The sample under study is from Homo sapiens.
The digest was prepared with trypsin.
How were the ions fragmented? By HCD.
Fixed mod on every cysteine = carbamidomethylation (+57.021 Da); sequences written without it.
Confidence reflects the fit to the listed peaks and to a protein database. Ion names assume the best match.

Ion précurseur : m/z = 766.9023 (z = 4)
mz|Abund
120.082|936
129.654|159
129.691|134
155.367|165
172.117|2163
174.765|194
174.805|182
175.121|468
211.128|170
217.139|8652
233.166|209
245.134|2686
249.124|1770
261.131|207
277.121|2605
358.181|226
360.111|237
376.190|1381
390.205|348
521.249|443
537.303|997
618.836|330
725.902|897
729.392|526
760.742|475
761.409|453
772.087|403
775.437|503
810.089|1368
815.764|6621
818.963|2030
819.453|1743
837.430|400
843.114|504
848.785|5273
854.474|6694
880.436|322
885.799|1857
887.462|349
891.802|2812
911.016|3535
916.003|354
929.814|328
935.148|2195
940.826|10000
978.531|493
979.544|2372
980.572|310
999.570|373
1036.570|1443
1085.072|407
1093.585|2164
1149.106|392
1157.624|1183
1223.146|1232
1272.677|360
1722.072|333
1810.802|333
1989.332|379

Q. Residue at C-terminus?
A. Residue: arginine (R).

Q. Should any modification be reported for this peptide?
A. No modification to report.

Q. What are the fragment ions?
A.
* 175.121 = y1+ +R
* 537.303 = y10++
* 618.836 = y11++ +Y
* 725.902 = y13++ +TL
* 775.437 = y14++ +V
* 818.963 = y15++ +S
* 854.474 = y16++ +A
* 911.016 = y17++ +I
* 979.544 = y18++ +H
* 1036.570 = y19++ +N
* 1093.585 = y20++ +N
* 729.392 = y20+++
* 1157.624 = y21++ +Q
* 772.087 = y21+++
* 1223.146 = y22++ +M
* 815.764 = y22+++
* 1272.677 = y23++ +V
* 848.785 = y23+++
* 891.802 = y24+++ +E
* 940.826 = y25+++ +F
* 978.531 = y26+++ +I
* 245.134 = b2+ +MI
* 521.249 = b4+ +FE
* 999.570 = y9-NH3+
* 1085.072 = y20-NH3++
* 1149.106 = y21-NH3++
* 217.139 = a2+
* 249.124 = int FE-CO
* 277.121 = int FE
* 358.181 = int FEV-H2O
* 376.190 = int FEV
* 390.205 = int IFE
* 120.082 = immonium F

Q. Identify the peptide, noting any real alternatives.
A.
1) MIFEVMQNNHIASVTLYGPPRPGSHLR (confidence 99%)

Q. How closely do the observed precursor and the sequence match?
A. Expected m/z 766.8957; deviation +8.7 ppm.

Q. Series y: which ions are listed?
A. y1, y10, y11, y13, y14, y15, y16, y17, y18, y19, y20, y21, y22, y23, y24, y25 and y26.